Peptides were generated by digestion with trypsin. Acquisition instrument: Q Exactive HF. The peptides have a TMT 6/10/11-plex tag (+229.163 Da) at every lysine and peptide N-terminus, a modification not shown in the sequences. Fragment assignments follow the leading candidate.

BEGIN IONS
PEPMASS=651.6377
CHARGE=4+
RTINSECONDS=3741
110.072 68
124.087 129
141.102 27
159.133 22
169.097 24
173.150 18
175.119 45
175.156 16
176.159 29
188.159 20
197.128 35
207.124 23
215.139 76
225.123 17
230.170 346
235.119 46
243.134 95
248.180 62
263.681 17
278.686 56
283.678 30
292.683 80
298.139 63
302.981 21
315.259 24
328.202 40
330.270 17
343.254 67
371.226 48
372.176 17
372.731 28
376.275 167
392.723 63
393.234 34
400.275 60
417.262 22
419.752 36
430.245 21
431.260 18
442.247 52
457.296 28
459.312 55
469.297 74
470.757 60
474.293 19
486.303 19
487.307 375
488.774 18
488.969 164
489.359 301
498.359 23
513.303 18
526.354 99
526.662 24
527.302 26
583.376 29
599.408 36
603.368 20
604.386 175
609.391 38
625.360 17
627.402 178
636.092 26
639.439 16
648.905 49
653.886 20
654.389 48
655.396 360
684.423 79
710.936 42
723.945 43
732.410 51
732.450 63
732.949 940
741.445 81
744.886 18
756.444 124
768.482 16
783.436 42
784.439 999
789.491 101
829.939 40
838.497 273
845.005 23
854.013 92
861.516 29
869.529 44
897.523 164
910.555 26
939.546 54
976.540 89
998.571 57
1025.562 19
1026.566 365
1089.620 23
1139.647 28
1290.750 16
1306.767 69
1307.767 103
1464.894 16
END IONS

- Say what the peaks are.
  376.275 is y1, 489.359 is y2, 604.386 is y3, 741.445 is y4, 371.226 is y4++, 838.497 is y5, 419.752 is y5++, 939.546 is y6, 648.905 is y7++, 684.423 is y8++, 1464.894 is y9, 732.949 is y9++, 488.969 is y9+++, 789.491 is y10++, 526.662 is y10+++, 854.013 is y11++, 910.555 is y12++, 343.254 is b1, 400.275 is b2, 487.307 is b3, 655.396 is b5, 784.439 is b6, 897.523 is b7, 1026.566 is b8, 1139.647 is b9, 723.945 is y9-H2O++, 845.005 is y11-H2O++, 469.297 is b3-H2O, 315.259 is a1, 459.312 is a3, 627.402 is a5, 756.444 is a6, 869.529 is a7, 998.571 is a8, 141.102 is int(PA-CO), 169.097 is int(PA), 207.124 is int(PH-CO), 215.139 is int(EI-CO), 225.123 is int(EI-H2O), 235.119 is int(PH), 243.134 is int(EI), 298.139 is int(PAE), 372.176 is int(EIE), 526.354 is int(PAK), 639.439 is int(IPAK), 861.516 is int(PAKTPH), 110.072 is H immonium, 230.170 is cleaved tag

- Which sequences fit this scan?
  LGSPAEIEIPAKTPHDLK [firm, 99%]

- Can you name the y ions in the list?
  y1, y2, y3, y4, y5, y6, y7, y8, y9, y10, y11 and y12.

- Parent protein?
  MICOS complex subunit (APOOL, F6Y0U3), residues 201 to 218; the same sequence is also encoded elsewhere (other genes: 2).

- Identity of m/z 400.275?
  m/z 400.275, ion b2, the first 2 residues (LG), charge 1+.